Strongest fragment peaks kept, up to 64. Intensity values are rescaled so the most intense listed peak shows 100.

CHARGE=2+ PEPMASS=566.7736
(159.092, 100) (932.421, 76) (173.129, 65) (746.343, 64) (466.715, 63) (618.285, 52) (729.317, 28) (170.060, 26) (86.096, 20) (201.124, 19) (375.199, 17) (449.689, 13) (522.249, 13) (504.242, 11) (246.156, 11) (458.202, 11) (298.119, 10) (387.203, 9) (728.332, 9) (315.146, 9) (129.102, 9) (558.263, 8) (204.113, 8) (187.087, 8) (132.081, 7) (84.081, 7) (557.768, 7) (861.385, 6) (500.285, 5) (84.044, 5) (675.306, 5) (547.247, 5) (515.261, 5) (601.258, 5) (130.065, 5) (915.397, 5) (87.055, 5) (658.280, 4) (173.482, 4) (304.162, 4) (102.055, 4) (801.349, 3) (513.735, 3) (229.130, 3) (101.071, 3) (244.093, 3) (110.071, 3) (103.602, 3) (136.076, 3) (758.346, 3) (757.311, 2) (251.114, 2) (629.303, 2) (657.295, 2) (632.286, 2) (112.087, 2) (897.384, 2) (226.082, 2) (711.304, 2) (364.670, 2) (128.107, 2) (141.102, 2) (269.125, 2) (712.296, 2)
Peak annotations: 246.156 (y2 +RA), 375.199 (y3 +E), 504.242 (y4 +E), 618.285 (y5 +N), 746.343 (y6 +Q), 932.421 (y7 +W), 466.715 (y7^2), 201.124 (b2 +SL), 387.203 (b3 +W), 515.261 (b4 +Q), 629.303 (b5 +N), 758.346 (b6 +E), 522.249 (b8^2 +ER), 229.130 (y2-NH3), 601.258 (y5-NH3), 728.332 (y6-H2O), 729.317 (y6-NH3), 364.670 (y6-H2O^2), 915.397 (y7-NH3), 458.202 (y7-NH3^2), 513.735 (b8-NH3^2), 173.129 (a2), 557.768 (prec-H2O^2), 558.263 (prec-NH3^2), 226.082 (internal-NE-H2O), 244.093 (internal-NE), 315.146 (internal-WQ), 84.044 (imm. E-H2O), 86.096 (imm. L/I), 87.055 (imm. N), 101.071 (imm. Q), 102.055 (imm. E), 112.087 (imm. R-NH3), 159.092 (imm. W)
Peptide call: SLWQNEERA, probability 0.99
PTMs: none
Molecular formula: C48H73N15O17
Backbone bonds with an ion: 7 of 8
From protein: Chromodomain-helicase-DNA-binding protein 4 (CHD4, Q14839)
Protein positions: 1710-1718
Taxon: Homo sapiens
Precursor neutral mass: 1131.533 Da
Residues whose order the peaks leave open: S1-L2

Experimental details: The origin of the sample is Homo sapiens. These peptides were analyzed without prior protease digestion. Acquired on Orbitrap Fusion with HCD.